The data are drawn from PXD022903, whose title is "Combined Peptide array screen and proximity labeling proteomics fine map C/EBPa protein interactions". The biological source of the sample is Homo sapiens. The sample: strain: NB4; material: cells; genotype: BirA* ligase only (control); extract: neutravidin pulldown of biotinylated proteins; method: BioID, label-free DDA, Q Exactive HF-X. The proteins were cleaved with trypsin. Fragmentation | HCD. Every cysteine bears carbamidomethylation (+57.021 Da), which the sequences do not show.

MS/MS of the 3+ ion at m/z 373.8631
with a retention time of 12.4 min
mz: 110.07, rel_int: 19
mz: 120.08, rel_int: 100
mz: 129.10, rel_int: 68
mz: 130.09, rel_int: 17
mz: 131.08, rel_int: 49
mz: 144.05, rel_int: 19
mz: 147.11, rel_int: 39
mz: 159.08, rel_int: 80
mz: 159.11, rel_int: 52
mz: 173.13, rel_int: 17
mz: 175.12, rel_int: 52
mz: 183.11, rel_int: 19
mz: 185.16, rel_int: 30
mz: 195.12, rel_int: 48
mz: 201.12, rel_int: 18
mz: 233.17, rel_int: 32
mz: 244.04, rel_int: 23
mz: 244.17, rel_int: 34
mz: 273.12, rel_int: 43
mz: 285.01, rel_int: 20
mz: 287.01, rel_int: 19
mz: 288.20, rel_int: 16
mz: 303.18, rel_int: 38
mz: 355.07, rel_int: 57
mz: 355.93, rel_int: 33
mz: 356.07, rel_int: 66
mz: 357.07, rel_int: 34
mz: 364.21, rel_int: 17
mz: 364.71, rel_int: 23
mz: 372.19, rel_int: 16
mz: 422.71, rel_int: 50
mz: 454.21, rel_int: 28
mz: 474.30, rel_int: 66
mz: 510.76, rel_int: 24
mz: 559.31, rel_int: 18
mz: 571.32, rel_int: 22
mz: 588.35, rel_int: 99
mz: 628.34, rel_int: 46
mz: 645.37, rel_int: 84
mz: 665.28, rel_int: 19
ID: VLNKEEMEK (high, 90%)
Elemental formula: C47H82N12O17S
Precursor error: +3.0 ppm
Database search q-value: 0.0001
Protein: Caspase-1 (CASP1, P29466)
Residues: 34-42
Observed mass: 1118.567 Da
Fragment assignments: y1-H2O 129.10; y1-NH3 130.09; y1 147.11; a2 185.16; y7 2+ 454.21; y8 2+ 510.76; y5 665.28